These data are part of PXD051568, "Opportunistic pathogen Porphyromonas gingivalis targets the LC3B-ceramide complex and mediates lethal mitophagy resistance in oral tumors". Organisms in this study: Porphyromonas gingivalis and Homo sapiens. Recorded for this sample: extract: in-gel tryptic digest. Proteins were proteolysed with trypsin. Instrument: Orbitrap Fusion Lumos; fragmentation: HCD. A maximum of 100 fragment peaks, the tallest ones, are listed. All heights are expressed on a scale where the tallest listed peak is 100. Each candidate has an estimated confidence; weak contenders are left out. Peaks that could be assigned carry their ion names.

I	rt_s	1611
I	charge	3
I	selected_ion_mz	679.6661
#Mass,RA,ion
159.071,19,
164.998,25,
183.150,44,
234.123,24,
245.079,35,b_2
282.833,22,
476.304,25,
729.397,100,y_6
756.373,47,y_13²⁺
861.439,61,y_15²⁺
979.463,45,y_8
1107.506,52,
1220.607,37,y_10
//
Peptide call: EDAPIGPHLQSM(diox)PSEQIR
Confidence: 40%
Could also be: none
Precursor neutral mass: 2035.976 Da